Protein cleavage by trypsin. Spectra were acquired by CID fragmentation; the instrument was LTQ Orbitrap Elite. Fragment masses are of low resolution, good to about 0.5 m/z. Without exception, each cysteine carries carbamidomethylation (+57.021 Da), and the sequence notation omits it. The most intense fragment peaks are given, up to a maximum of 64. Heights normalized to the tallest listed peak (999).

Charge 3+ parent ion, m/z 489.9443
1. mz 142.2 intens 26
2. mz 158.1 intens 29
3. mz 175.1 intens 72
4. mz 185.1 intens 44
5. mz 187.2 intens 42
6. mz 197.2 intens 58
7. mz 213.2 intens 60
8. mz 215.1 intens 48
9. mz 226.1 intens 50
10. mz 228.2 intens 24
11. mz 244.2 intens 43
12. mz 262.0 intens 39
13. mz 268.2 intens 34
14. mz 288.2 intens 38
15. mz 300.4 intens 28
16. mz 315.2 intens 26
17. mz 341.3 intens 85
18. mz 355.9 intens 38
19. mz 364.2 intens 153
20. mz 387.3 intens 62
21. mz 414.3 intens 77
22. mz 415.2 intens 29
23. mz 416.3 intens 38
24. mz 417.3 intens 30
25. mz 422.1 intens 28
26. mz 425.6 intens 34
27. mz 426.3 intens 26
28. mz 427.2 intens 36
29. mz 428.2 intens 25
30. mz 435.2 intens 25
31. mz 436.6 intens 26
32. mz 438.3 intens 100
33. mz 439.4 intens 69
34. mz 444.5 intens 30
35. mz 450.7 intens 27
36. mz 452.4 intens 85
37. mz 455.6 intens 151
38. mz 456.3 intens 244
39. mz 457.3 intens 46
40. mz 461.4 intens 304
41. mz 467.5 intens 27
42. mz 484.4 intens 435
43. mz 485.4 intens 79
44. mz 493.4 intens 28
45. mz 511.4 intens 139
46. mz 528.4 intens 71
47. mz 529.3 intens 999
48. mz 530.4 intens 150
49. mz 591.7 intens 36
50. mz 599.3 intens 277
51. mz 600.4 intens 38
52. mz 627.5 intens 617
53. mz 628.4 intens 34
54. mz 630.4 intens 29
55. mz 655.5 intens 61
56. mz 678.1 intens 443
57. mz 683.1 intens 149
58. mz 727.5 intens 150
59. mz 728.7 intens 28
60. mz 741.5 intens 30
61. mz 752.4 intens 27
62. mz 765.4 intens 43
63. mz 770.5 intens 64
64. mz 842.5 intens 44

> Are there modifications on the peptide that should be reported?
Modifications to report: none.

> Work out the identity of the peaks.
158.1 = y1-NH3, 175.1 = y1, 187.2 = a2, 197.2 = b2-H2O, 215.1 = b2, 268.2 = b3-H2O, 288.2 = y2, 364.2 = y6²⁺, 387.3 = y3, 414.3 = b4, 415.2 = b4+i, 435.2 = b8²⁺, 452.4 = y12³⁺, 461.4 = y8-H2O²⁺, 484.4 = y4, 485.4 = y4+i, 529.3 = b5, 530.4 = b5+i, 599.3 = y5, 600.4 = y5+i, 627.5 = y11²⁺, 678.1 = y12²⁺, 727.5 = y6, 728.7 = y6+i, 741.5 = b7, 842.5 = y7

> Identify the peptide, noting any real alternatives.
ITAKDPDKDPVLR
Estimated probability: 0.99
Could also be: none found